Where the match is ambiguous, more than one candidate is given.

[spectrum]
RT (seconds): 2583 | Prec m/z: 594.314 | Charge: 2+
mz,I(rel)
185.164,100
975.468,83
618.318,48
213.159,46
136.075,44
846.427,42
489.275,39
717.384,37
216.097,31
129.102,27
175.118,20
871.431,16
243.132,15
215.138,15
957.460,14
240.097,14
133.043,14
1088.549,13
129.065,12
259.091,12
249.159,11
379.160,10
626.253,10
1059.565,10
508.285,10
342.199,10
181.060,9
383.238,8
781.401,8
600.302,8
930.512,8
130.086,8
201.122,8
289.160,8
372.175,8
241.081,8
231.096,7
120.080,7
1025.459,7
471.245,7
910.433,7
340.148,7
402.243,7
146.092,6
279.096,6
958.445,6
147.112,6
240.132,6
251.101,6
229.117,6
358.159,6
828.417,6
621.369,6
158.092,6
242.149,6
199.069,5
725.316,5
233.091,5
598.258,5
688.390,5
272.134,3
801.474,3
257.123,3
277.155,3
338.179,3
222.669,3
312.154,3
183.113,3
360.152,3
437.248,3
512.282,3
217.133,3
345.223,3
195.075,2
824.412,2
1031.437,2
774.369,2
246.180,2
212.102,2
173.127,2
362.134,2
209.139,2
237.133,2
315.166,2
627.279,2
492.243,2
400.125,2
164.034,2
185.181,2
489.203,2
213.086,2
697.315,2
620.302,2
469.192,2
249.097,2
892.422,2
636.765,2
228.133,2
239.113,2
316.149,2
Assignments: 185.164 a(2), 975.468 y(8), 618.318 y(5), 213.159 b(2), 846.427 y(7), 489.275 y(4), 717.384 y(6), 175.118 y(1), 243.132 internal-LE, 215.138 internal-LE-CO, 957.460 y(8)-H2O, 1088.549 y(9), 259.091 internal-EE, 342.199 b(3), 600.302 y(5)-H2O, 201.122 internal-SL, 289.160 y(2), 372.175 internal-LEE, 241.081 internal-EE-H2O, 231.096 internal-EE-CO, 471.245 b(4), 340.148 internal-EEV-H2O, 402.243 y(3), 958.445 y(8)-NH3, 229.117 internal-EV, 358.159 internal-EEV, 828.417 y(7)-H2O, 158.092 y(1)-NH3, 272.134 y(2)-NH3, 183.113 internal-SL-H2O, 173.127 internal-SL-CO, 315.166 internal-SLN, 228.133 internal-LN, 316.149 internal-VES
Leading candidate: VLEEVESLNR
Conf.: 0.99
PTMs: none
Molecular formula: C50H86N14O19
Explained intensity: 59%
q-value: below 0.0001
Protein's organism: Mus musculus
Order not fixed by the main ion series: none

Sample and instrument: Taxon: Mus musculus. Lysis in urea/thiourea/SDS buffer, DTT reduction, IAM alkylation, trypsin digestion; high-pH reversed-phase fractionation into five fractions; Ultimate 3000 nanoLC with Q Exactive HF data-dependent MS/MS. Conditions of this sample: material: male germ cells; fraction: fraction 1. Proteolysis was carried out with trypsin. Instrument: Q Exactive HF (fragmentation by HCD).